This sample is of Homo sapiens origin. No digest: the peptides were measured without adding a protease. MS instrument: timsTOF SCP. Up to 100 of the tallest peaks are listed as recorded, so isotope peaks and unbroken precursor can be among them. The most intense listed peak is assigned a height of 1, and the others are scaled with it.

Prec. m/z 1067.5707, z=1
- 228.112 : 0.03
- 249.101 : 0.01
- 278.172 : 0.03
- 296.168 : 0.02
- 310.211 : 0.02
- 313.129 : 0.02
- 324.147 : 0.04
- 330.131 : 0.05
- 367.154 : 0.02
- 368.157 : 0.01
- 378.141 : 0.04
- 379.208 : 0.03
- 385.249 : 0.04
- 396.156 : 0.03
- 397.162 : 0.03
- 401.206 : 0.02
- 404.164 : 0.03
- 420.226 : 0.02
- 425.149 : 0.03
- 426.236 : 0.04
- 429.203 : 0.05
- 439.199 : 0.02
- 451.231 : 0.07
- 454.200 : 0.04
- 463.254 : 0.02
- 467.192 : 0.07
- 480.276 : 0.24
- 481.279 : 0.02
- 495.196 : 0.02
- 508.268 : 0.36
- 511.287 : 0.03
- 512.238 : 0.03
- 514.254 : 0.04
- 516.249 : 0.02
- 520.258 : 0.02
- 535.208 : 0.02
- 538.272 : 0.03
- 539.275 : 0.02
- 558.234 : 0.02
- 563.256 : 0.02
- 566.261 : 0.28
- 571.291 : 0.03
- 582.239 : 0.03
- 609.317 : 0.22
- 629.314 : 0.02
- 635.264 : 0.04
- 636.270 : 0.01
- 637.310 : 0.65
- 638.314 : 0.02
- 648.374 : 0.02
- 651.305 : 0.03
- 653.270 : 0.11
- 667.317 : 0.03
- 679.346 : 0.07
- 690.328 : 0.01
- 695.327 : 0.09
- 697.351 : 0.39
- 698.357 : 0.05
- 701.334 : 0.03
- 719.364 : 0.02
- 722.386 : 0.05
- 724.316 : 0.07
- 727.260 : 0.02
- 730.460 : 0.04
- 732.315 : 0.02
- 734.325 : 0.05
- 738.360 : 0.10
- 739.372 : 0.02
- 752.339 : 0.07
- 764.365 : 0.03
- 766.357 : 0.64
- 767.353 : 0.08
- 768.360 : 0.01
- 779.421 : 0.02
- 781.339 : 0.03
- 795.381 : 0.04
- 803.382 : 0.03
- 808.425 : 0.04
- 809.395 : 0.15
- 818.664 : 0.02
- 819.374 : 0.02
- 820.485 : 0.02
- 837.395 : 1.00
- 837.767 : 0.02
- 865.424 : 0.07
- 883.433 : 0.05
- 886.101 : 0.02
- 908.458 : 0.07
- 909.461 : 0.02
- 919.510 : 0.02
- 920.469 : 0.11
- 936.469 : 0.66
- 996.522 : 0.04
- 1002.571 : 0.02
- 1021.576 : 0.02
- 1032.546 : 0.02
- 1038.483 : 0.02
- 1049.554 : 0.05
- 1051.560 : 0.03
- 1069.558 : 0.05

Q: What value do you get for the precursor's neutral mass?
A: The calculation (m/z − 1.00728) × 1 returns 1066.563 Da.

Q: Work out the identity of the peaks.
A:
697.351,y6
883.433,y7 +W
996.522,y8 +L
508.268,b4
637.310,b5 +E
766.357,b6 +E
837.395,b7 +A
936.469,b8 +V
679.346,y6-H2O
865.424,y7-H2O
819.374,b7-H2O
480.276,a4
609.317,a5
738.360,a6
809.395,a7
908.458,a8
1049.554,parent-H2O
324.147,internal WH
330.131,internal EEA
378.141,internal HEE-H2O
396.156,internal HEE
429.203,internal EEAV
467.192,internal HEEA
582.239,internal WHEE
481.279,a4 M+1
638.314,b5 M+1
698.357,y6 M+1
739.372,a6 M+1
767.353,b6 M+1
768.360,b6 M+2
909.461,a8 M+1

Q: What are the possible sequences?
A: ALWHEEAVL
Confidence: 99%

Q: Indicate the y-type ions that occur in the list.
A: y6, y7 and y8.

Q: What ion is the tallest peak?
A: m/z 837.395 corresponds to b7, i.e. the first 7 residues (ALWHEEA), charge 1+.

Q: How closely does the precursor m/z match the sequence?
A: The calculated m/z equals 1067.5520; accordingly, the error equals +17.5 ppm.